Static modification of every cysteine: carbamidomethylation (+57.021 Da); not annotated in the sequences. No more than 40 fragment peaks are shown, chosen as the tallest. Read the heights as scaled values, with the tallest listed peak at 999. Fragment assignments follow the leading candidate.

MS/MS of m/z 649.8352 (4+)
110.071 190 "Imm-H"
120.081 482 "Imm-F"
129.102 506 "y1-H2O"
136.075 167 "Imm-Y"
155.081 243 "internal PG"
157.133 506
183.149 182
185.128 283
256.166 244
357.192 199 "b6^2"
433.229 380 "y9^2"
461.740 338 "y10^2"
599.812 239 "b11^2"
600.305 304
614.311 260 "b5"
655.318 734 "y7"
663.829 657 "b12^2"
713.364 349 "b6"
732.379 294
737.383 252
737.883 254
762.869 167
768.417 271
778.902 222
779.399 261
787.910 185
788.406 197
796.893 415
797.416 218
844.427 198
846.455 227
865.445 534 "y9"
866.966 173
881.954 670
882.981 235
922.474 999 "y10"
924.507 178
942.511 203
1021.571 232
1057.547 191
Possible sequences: {"YKGQHVPGSPFQFTVGPLGEGGAHK picked at isotope +1": 0.90}
PTMs: none
Protein match: Filamin-A (FLNA, P21333)
Residues: 2216-2240
Taxon: Homo sapiens
Precursor neutral mass: 2595.312 Da (M+1 peak)
Order taken from the database: Y1-H5, P7-F11, F13-V15, P17-L18, G19-K25

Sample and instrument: The origin of the sample is Homo sapiens. Digestion enzyme: trypsin. The data were collected using HCD fragmentation.